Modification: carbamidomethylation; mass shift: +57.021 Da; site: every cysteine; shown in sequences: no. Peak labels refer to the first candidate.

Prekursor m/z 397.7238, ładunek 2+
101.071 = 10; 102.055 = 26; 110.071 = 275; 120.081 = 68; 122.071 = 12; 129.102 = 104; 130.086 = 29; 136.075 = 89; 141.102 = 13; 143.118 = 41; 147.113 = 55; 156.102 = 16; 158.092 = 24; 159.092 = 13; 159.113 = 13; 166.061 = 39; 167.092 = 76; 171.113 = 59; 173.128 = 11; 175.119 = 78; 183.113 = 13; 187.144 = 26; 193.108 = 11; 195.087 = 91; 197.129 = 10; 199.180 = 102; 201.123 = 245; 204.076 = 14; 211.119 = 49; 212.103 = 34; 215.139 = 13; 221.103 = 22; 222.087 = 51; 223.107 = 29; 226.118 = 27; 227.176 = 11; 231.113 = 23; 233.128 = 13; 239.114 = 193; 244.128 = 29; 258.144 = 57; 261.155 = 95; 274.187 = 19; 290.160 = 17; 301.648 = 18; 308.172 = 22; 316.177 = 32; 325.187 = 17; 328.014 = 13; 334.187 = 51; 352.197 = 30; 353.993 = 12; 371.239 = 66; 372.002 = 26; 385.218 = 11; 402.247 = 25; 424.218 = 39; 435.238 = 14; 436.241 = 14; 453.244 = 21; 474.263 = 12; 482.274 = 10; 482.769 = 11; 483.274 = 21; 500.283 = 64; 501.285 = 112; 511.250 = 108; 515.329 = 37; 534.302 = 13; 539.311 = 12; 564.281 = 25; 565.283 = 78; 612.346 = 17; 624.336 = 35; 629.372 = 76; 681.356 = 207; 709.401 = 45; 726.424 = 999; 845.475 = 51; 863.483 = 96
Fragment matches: 147.113 y1 +K | 261.155 y2 +N | 424.218 y3 +Y | 511.250 y4 +S | 624.336 y5 +L | 681.356 y6 +G | 171.113 b2 +LG | 129.102 y1-H2O | 130.086 y1-NH3 | 244.128 y2-NH3 | 143.118 a2 | 136.075 Imm-Y
Potential peptides:
1) LGLSYNK (confidence 0.99)
Calculated monoisotopic mass: 793.4334 Da
Bonds covered: 6 of 6

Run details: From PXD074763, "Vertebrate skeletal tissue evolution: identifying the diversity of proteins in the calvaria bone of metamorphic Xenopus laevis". In terms of species, the sample is from Xenopus laevis. Experimental condition: material: calvaria bone (frontoparietal); time: stage NF60 (metamorphic tadpole). Cleaved with trypsin. Acquired on Q Exactive HF-X. Note that fragments of known charge are reported as if singly charged.